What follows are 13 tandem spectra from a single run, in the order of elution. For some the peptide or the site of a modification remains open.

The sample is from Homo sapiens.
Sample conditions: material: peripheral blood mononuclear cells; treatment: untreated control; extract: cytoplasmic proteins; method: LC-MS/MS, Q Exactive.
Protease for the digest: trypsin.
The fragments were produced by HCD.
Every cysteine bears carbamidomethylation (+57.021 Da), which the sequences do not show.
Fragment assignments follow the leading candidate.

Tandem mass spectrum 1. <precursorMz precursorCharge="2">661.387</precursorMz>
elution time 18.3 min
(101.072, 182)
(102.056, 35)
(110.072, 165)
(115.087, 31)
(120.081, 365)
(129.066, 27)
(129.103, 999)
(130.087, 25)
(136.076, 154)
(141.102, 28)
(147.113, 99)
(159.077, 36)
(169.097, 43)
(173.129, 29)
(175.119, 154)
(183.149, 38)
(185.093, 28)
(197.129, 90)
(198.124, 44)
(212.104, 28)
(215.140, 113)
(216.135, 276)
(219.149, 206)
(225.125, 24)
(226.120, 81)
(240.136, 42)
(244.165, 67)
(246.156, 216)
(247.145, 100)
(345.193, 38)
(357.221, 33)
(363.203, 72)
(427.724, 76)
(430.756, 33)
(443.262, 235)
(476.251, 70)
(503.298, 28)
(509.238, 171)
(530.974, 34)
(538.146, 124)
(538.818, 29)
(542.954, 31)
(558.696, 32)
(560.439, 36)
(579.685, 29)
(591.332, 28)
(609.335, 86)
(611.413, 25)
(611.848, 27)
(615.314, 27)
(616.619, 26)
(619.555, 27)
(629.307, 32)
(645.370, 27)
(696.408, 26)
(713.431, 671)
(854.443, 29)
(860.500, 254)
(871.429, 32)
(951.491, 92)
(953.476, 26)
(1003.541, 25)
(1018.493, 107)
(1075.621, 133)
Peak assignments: 102.056 -> imm E | 120.081 -> imm F | 175.119 -> y1 | 219.149 -> a2 | 246.156 -> y2 | 247.145 -> b2 | 345.193 -> b6-NH3^2+ | 357.221 -> y6^2+ | 363.203 -> internal-FSK | 430.756 -> y7^2+ | 503.298 -> y4 | 538.818 -> b9^2+ | 591.332 -> b5-H2O | 609.335 -> b5 | 611.848 -> y10^2+ | 696.408 -> y6-NH3 | 713.431 -> y6 | 860.500 -> y7 | 1075.621 -> y9
Candidate: VFSKFPIKEAR (high)
Chemical formula: C63H100N16O15
Calculated mass: 1320.7554 Da
Organism: Homo sapiens

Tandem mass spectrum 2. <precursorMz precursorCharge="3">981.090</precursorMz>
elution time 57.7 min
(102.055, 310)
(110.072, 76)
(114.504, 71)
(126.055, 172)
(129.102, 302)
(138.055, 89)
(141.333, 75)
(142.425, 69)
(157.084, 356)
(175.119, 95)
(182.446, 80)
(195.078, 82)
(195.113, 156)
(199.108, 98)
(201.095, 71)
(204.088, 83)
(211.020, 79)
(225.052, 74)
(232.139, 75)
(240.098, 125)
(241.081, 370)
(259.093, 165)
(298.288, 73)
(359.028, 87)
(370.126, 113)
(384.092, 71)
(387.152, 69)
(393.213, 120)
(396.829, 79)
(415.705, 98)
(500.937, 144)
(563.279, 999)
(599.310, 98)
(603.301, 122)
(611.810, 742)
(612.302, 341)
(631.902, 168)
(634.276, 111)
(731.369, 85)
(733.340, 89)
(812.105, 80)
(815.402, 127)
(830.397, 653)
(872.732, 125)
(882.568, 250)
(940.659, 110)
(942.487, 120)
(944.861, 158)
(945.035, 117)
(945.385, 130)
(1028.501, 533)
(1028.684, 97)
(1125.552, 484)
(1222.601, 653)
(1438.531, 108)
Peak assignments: 102.055 -> imm E | 175.119 -> y1 | 195.113 -> internal-PP | 199.108 -> internal-PT | 232.139 -> y2 | 241.081 -> internal-EE-H2O | 259.093 -> internal-EE | 393.213 -> internal-PPPT | 415.705 -> y8^2+ | 563.279 -> y11^2+ | 603.301 -> y12-NH3^2+ | 611.810 -> y12^2+ | 634.276 -> y6 | 733.340 -> y7 | 830.397 -> y8 | 945.385 -> b7 | 1028.501 -> y10 | 1125.552 -> y11 | 1222.601 -> y12
Candidate: KWENEEEEEEEEQ[Deamidated]PPPTPVSGEEGR (low) / KWENEEEEEEEEQPPPTPVSGEEGR at M+1 (very low) / KWEN[Deamidated]EEEEEEEEQPPPTPVSGEEGR (very low)
Organism: Homo sapiens

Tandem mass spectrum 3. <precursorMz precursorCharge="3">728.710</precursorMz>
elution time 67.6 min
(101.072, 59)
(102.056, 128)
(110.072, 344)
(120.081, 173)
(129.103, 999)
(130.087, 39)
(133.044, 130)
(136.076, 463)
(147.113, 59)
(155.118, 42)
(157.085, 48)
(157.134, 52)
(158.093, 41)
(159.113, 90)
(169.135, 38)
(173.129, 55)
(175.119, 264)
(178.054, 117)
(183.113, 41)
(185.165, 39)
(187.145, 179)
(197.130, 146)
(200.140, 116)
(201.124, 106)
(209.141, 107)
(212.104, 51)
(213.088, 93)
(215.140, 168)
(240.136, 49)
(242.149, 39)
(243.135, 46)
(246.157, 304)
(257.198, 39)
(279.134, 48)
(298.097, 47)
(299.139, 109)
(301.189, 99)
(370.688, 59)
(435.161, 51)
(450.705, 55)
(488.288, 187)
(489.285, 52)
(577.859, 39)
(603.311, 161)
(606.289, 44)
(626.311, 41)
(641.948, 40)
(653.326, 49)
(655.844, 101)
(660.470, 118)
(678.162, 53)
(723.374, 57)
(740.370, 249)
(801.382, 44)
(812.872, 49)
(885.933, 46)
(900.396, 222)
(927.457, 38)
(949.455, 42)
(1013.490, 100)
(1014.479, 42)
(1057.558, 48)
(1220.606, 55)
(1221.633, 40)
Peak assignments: 101.072 -> imm Q | 102.056 -> imm E | 110.072 -> imm H | 133.044 -> imm C(cam) | 158.093 -> y1-NH3 | 175.119 -> y1 | 187.145 -> a2 | 197.130 -> b2-H2O | 215.140 -> b2 | 246.157 -> y2 | 301.189 -> internal-TAK | 370.688 -> y6^2+ | 450.705 -> y7^2+ | 488.288 -> y4 | 603.311 -> y5 | 740.370 -> y6 | 812.872 -> y13-NH3^2+ | 900.396 -> y7 | 1013.490 -> y8
Candidate: LTAKKQELEEICHDLEAR at M+1 (fairly high)
Chemical formula: C92H155N27O32S
Calculated mass: 2182.1052 Da
Organism: Homo sapiens

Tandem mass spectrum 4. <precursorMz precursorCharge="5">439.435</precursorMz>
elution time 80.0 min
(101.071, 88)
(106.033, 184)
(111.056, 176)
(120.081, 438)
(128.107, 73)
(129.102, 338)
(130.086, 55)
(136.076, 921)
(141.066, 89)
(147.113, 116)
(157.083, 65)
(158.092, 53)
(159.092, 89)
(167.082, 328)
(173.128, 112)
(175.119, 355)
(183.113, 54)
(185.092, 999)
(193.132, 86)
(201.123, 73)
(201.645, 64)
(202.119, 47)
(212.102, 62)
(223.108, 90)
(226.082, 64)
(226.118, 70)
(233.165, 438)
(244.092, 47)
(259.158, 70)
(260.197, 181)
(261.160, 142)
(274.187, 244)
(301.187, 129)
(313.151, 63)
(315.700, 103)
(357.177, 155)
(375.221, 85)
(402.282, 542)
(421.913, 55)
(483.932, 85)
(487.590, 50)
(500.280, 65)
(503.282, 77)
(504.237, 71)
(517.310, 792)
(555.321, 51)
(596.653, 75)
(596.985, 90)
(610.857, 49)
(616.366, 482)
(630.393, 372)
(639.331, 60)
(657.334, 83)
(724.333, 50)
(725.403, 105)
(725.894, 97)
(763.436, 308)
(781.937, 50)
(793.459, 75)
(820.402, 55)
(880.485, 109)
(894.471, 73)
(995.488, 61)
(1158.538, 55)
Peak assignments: 101.071 -> imm Q | 129.102 -> a1 | 136.076 -> imm Y | 158.092 -> y1-NH3 | 175.119 -> y1 | 193.132 -> y3-NH3^2+ | 201.645 -> y3^2+ | 259.158 -> y4^2+ | 274.187 -> y2 | 315.700 -> y5^2+ | 402.282 -> y3 | 483.932 -> y12^3+ | 500.280 -> y4-NH3 | 517.310 -> y4 | 610.857 -> y10^2+ | 630.393 -> y5 | 657.334 -> b11^2+ | 781.937 -> y13^2+ | 793.459 -> y6 | 880.485 -> y7 | 894.471 -> y15-NH3^2+
Candidate: [Carbamyl]-ITMQNLNDRLASYLDKVR (low) / [Carbamyl]-LTMQNLNDRLASYLDKVR (low)
The sequence fits with Ile and with Leu.

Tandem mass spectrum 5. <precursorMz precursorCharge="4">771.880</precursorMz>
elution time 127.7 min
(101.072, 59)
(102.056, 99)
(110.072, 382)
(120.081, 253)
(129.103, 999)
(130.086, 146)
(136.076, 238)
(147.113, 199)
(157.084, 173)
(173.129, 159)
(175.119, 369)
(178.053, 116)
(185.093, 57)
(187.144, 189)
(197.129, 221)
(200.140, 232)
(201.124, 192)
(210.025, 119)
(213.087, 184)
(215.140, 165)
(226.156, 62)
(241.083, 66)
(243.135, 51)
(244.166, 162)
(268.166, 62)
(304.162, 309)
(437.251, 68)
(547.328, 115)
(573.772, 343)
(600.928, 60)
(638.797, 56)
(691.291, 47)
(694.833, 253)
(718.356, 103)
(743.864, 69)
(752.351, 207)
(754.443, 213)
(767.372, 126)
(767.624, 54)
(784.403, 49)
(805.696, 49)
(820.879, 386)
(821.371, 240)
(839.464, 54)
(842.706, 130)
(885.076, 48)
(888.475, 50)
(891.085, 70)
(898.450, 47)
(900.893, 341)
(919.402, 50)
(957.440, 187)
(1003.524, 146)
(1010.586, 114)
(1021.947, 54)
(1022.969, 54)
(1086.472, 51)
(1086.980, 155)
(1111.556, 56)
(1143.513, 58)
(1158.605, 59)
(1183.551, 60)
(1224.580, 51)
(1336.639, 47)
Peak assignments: 101.072 -> imm Q | 102.056 -> imm E | 110.072 -> imm H | 175.119 -> y1 | 187.144 -> a2 | 197.129 -> b2-H2O | 215.140 -> b2 | 268.166 -> b3-H2O | 304.162 -> y2 | 573.772 -> y9^2+ | 600.928 -> y14^3+ | 691.291 -> y5 | 694.833 -> y11^2+ | 752.351 -> y12^2+ | 767.372 -> parent-NH3^4+ | 767.624 -> parent-NH3^4+ M+1 | 820.879 -> y13^2+ | 900.893 -> y14^2+ | 919.402 -> y7 | 957.440 -> y15^2+ | 1021.947 -> y16^2+ | 1086.472 -> y17^2+ | 1086.980 -> y17^2+ M+1
Candidate: LTAKKQELEEICHDLEARVEEEEER at M+1 (fairly high)
Chemical formula: C128H211N37O49S
Calculated mass: 3082.4877 Da
Organism: Homo sapiens

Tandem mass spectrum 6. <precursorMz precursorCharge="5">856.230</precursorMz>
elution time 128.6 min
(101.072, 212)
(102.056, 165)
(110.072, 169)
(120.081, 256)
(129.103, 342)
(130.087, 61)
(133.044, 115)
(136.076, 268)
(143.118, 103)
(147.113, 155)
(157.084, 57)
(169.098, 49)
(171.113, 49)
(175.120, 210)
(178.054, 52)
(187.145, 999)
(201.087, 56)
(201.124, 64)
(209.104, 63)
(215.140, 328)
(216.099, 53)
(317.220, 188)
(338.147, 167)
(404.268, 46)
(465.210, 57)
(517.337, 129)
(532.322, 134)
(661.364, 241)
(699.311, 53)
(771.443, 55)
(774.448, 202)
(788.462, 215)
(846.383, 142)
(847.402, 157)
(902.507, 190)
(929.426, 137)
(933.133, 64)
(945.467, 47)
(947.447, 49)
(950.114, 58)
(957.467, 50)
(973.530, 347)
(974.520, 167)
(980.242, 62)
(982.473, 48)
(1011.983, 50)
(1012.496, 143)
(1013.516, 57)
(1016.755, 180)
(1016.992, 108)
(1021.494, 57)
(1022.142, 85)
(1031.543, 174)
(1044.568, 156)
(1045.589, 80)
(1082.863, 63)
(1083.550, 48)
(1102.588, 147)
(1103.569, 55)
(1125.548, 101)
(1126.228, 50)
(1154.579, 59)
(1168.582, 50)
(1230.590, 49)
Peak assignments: 101.072 -> imm Q | 102.056 -> imm E | 110.072 -> imm H | 175.120 -> y1 | 187.145 -> a2 | 215.140 -> b2 | 338.147 -> internal-HEA | 404.268 -> y3 | 532.322 -> y4 | 661.364 -> y5 | 774.448 -> y6 | 902.507 -> y7 | 1021.494 -> b9-H2O | 1031.543 -> y8 | 1102.588 -> y9 | 1125.548 -> b29^3+
Candidate: TLEEEAKTHEAQIQEMRQKHSQAVEELAEQLEQTKR at M+1 (low) / TLEEEAKTHEAQIQ[Deamidated]EMRQKHSQAVEELAEQLEQTKR (very low) / TLEEEAKTHEAQIQEMRQKHSQ[Deamidated]AVEELAEQLEQTKR (very low) / TLEEEAKTHEAQ[Deamidated]IQEMRQKHSQAVEELAEQLEQTKR (very low)

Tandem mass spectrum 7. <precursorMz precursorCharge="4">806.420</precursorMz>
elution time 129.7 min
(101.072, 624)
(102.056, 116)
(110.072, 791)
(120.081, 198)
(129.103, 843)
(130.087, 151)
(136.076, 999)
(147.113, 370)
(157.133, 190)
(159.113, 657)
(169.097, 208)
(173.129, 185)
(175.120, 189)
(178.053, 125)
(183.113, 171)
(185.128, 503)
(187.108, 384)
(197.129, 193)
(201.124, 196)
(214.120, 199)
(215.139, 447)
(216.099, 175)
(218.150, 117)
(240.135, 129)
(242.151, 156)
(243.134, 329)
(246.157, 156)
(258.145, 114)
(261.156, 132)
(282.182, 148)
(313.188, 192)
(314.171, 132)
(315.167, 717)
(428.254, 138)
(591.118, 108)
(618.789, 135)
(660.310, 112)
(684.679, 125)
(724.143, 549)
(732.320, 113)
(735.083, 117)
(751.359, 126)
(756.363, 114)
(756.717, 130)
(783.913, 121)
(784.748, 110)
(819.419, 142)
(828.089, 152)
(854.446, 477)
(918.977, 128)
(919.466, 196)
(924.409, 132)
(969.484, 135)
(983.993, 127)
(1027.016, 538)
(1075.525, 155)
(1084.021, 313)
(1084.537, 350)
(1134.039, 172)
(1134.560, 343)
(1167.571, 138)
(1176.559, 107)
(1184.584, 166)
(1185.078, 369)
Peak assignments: 101.072 -> imm Q | 102.056 -> imm E | 110.072 -> imm H | 159.113 -> a2 | 169.097 -> b2-H2O | 175.120 -> y1 | 187.108 -> b2 | 214.120 -> internal-AAA | 246.157 -> y2 | 313.188 -> internal-QLA | 314.171 -> internal-AIE | 315.167 -> b3 | 428.254 -> b4 | 756.717 -> y20^3+ | 783.913 -> y13^2+ | 819.419 -> y14^2+ | 828.089 -> y22^3+ | 919.466 -> y16^2+ | 1027.016 -> y18^2+ | 1075.525 -> y19-NH3^2+ | 1084.021 -> y19^2+ | 1084.537 -> y9-NH3 | 1134.560 -> y20^2+ | 1176.559 -> y21-NH3^2+ | 1185.078 -> y21^2+
Candidate: SVQLAIEITTNSQEAAAKHEAQ[Deamidated]RLEQEAR (very low) / SVQLAIEITTNSQEAAAKHEAQRLEQ[Deamidated]EAR (very low) / SVQLAIEITTNSQEAAAKHEAQRLEQEAR at M+1 (very low) / SVQLAIEITTNSQ[Deamidated]EAAAKHEAQRLEQEAR (very low)
Organism: Homo sapiens

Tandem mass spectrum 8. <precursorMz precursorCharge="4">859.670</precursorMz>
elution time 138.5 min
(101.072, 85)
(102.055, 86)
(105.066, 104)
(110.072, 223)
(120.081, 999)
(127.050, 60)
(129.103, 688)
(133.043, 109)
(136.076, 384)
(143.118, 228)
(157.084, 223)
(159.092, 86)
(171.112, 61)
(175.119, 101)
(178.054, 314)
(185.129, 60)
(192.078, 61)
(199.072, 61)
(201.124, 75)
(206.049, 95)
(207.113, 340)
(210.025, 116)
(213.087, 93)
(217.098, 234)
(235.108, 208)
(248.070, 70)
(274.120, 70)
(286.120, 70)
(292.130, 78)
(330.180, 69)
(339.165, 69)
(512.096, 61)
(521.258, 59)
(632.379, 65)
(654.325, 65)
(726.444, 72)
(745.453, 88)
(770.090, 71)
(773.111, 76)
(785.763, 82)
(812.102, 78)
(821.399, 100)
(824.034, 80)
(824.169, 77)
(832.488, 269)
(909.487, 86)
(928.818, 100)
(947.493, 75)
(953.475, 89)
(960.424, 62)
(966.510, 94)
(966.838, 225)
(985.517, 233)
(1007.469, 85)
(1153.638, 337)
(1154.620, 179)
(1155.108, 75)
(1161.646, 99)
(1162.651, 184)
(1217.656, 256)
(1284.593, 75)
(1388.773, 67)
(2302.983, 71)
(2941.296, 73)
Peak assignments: 120.081 -> imm F | 133.043 -> imm C(cam) | 175.119 -> y1 | 207.113 -> a2 | 217.098 -> b2-H2O | 235.108 -> b2 | 274.120 -> internal-GSF-H2O | 292.130 -> internal-GSF | 632.379 -> y6 | 745.453 -> y7 | 812.102 -> y26^3+ | 832.488 -> y8 | 1153.638 -> y24^2+ | 1161.646 -> y12 | 1162.651 -> y12 M+1 | 1217.656 -> y26^2+ | 1388.773 -> y14
Candidate: FSSCGGGGGSFGAGGGFGSRSLVNLGGSKSISISVAR at M+1 (fairly high)
Chemical formula: C145H232N46O49S
Calculated mass: 3433.6797 Da
Organism: Homo sapiens

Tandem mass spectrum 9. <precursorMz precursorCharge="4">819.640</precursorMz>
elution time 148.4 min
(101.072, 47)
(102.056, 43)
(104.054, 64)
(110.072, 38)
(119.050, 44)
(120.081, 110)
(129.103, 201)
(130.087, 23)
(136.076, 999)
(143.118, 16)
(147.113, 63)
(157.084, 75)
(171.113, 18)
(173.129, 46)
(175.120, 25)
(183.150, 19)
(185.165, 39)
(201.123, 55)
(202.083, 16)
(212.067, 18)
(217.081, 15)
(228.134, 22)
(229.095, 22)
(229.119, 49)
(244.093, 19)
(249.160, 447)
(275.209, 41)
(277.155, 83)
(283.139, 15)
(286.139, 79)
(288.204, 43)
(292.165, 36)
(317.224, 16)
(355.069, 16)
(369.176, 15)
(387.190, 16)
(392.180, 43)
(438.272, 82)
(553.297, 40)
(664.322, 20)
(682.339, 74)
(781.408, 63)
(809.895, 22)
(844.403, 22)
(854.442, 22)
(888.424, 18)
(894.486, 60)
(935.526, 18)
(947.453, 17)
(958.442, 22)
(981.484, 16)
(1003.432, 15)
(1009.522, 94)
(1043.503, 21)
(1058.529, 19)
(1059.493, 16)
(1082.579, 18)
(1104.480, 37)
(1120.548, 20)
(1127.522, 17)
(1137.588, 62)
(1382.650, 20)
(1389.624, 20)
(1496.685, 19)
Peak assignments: 101.072 -> imm Q | 102.056 -> imm E | 104.054 -> imm M | 129.103 -> y1-H2O | 130.087 -> y1-NH3 | 136.076 -> imm Y | 143.118 -> internal-GL-CO | 147.113 -> y1 | 171.113 -> internal-GL | 201.123 -> internal-LD-CO | 217.081 -> internal-SE | 228.134 -> internal-LN | 229.095 -> internal-NN | 229.119 -> internal-LD | 244.093 -> internal-QN[Deamidated] | 249.160 -> a2 | 275.209 -> y2 | 277.155 -> b2 | 286.139 -> internal-LDG | 292.165 -> internal-YK | 387.190 -> internal-DGLT | 392.180 -> b3 | 438.272 -> y3 | 553.297 -> y4 | 664.322 -> y5-H2O | 682.339 -> y5 | 781.408 -> y6 | 894.486 -> y7 | 947.453 -> b17^2+ | 1009.522 -> y8 | 1120.548 -> b10 | 1137.588 -> y9 | 1382.650 -> y11 | 1496.685 -> y12
Candidate: YLDGLTAERTSQN[Deamidated]SELNNMQDLVEDYKK (low) / YLDGLTAERTSQ[Deamidated]NSELNNMQDLVEDYKK (very low) / YLDGLTAERTSQNSELN[Deamidated]NMQDLVEDYKK (very low)
Too few site-determining ions to place the modification firmly.
Organism: Homo sapiens

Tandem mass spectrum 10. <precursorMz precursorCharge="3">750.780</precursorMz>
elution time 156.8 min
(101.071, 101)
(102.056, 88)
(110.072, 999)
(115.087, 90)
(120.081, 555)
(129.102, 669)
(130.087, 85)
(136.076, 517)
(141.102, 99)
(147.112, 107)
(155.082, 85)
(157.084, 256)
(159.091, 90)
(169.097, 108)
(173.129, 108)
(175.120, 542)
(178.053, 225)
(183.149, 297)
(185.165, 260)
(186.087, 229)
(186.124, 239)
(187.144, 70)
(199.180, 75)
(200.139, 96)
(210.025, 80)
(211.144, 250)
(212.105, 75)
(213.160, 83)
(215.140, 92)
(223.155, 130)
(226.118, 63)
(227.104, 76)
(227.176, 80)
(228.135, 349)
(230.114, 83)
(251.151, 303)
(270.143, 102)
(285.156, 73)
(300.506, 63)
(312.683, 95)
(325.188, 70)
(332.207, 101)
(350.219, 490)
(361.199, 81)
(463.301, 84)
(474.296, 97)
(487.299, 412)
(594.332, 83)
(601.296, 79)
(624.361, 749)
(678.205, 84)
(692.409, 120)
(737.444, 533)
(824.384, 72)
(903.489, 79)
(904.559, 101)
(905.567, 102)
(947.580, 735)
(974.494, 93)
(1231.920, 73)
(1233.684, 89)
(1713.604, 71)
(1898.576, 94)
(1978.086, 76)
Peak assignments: 101.071 -> imm Q | 110.072 -> imm H | 175.120 -> y1 | 183.149 -> internal-PL-CO | 185.165 -> a2 | 187.144 -> internal-TL-CO | 199.180 -> internal-LL-CO | 200.139 -> internal-LN-CO | 211.144 -> internal-PL | 212.105 -> internal-NP | 213.160 -> b2 | 215.140 -> internal-TL | 223.155 -> internal-HL-CO | 227.176 -> internal-LL | 228.135 -> internal-LN | 230.114 -> internal-QT | 251.151 -> internal-HL | 285.156 -> internal-LNG | 312.683 -> y5^2+ | 325.188 -> internal-NPL | 332.207 -> b3-H2O | 350.219 -> b3 | 463.301 -> b4 | 474.296 -> y8^2+ | 487.299 -> y4 | 624.361 -> y5 | 692.409 -> b6 | 737.444 -> y6 | 904.559 -> b8 | 905.567 -> b8 M+1 | 947.580 -> y8
Candidate: LVHLQTLVLNGNPLLHAQLR at M+1 (medium) / LVHLQTLVLN[Deamidated]GNPLLHAQLR (very low)
Organism: Homo sapiens

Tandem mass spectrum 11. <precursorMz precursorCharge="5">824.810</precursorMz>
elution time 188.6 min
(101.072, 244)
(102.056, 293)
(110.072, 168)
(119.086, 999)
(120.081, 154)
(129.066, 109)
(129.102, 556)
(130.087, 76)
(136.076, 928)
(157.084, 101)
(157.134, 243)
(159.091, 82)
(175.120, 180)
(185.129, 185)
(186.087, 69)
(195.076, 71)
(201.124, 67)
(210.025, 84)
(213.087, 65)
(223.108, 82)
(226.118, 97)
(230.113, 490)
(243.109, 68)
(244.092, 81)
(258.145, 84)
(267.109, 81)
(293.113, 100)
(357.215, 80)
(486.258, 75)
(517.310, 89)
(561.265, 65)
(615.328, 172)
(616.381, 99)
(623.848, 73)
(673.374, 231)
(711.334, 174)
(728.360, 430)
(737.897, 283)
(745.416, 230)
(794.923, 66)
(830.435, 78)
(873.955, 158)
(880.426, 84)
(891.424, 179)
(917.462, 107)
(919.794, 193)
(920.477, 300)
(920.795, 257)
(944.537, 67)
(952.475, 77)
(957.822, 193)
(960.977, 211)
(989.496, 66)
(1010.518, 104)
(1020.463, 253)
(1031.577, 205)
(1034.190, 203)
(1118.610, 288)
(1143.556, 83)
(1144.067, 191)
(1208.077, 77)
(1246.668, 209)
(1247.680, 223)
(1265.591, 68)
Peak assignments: 101.072 -> imm Q | 102.056 -> imm E | 110.072 -> imm H | 136.076 -> imm Y | 175.120 -> y1 | 186.087 -> internal-GQ | 201.124 -> internal-VT | 226.118 -> b2-H2O | 230.113 -> internal-TQ | 243.109 -> internal-NQ | 244.092 -> internal-EN | 258.145 -> internal-KE | 267.109 -> internal-EH | 293.113 -> internal-YE | 357.215 -> b3 | 486.258 -> b4 | 517.310 -> y4 | 561.265 -> b9^2+ | 615.328 -> y11-NH3^2+ | 616.381 -> y5 | 623.848 -> y11^2+ | 673.374 -> y12^2+ | 711.334 -> b6-NH3 | 728.360 -> b6 | 737.897 -> y13^2+ | 745.416 -> y6 | 830.435 -> y15^2+ | 873.955 -> y16^2+ | 891.424 -> b7 | 917.462 -> b15^2+ | 919.794 -> y25^3+ | 944.537 -> y8 | 952.475 -> y18-NH3^2+ | 960.977 -> y18^2+ | 1010.518 -> y19^2+ | 1020.463 -> b8 | 1031.577 -> y9 | 1118.610 -> y10 | 1143.556 -> b19^2+ | 1144.067 -> b19^2+ M+1 | 1208.077 -> y22^2+ | 1246.668 -> y11 | 1247.680 -> y11 M+1
Candidate: KDIENQYETQITQIEHEVSSSGQEVQSSAKEVTQLR at M+1 (fairly high)
Chemical formula: C172H280N50O67
Calculated mass: 4118.0040 Da
Organism: Homo sapiens

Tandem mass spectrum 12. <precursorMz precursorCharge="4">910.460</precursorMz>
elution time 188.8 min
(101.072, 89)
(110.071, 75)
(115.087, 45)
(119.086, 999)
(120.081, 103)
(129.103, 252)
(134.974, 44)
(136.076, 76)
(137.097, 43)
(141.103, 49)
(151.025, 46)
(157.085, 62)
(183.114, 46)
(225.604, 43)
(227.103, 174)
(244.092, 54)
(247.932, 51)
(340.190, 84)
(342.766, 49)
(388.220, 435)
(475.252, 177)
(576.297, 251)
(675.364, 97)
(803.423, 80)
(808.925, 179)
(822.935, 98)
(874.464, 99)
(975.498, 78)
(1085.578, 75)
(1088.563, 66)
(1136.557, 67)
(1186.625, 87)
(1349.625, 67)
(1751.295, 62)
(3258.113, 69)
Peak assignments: 101.072 -> imm Q | 110.071 -> imm H | 129.103 -> y1-H2O | 141.103 -> a2 | 388.220 -> y4 | 475.252 -> y5 | 576.297 -> y6 | 675.364 -> y7 | 803.423 -> y8 | 874.464 -> y9 | 975.498 -> y10 | 1088.563 -> b21^2+ | 1349.625 -> y13
Candidate: APSVANVGSHCDLSLKIPEISIQDMTAQVTSPSGK at M+1 (medium) / APSVAN[Deamidated]VGSHCDLSLKIPEISIQDMTAQVTSPSGK (very low)
The 1 Da shift has two readings: isotope or deamidation.
Organism: Homo sapiens

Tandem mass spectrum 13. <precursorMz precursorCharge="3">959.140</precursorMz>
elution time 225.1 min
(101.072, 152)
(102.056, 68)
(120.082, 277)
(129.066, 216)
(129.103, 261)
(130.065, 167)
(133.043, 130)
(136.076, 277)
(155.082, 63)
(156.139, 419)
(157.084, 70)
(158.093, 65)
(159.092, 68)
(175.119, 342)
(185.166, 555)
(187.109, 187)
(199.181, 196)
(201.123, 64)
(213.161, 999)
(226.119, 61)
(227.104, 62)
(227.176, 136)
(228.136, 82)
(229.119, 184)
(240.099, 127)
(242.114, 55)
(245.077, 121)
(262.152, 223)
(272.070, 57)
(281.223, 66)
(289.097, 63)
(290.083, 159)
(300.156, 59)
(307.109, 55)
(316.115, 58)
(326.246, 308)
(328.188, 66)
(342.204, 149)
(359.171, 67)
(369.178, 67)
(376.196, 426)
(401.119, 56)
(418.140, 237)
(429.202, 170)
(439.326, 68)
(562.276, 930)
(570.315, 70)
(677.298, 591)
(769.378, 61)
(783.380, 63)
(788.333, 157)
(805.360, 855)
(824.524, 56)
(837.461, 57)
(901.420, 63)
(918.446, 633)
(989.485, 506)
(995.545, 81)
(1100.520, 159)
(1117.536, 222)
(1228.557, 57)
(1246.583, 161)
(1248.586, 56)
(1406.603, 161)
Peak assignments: 101.072 -> imm Q | 102.056 -> imm E | 133.043 -> imm C(cam) | 158.093 -> y1-NH3 | 159.092 -> imm W | 175.119 -> y1 | 185.166 -> a2 | 199.181 -> internal-LI-CO | 201.123 -> internal-LD-CO | 213.161 -> b2 | 227.176 -> internal-LI | 228.136 -> internal-VQ | 229.119 -> internal-LD | 245.077 -> internal-DE | 262.152 -> y2 | 272.070 -> internal-CE-H2O | 289.097 -> internal-QC | 290.083 -> internal-CE | 300.156 -> internal-ALD | 316.115 -> internal-DEA | 326.246 -> b3 | 328.188 -> internal-LDV | 342.204 -> internal-ILD | 359.171 -> y3-NH3 | 376.196 -> y3 | 418.140 -> internal-QCE | 429.202 -> internal-LDEA | 439.326 -> b4 | 562.276 -> y4 | 677.298 -> y5 | 788.333 -> y6-NH3 | 805.360 -> y6 | 901.420 -> y7-NH3 | 918.446 -> y7 | 989.485 -> y8 | 995.545 -> b10-H2O | 1100.520 -> y9-NH3 | 1117.536 -> y9 | 1246.583 -> y10 | 1406.603 -> y11
Candidate: VLILDEATSALDVQCEQALQDWNSR at M+1 (fairly high)
Chemical formula: C122H196N34O44S
Calculated mass: 2873.3865 Da
Organism: Homo sapiens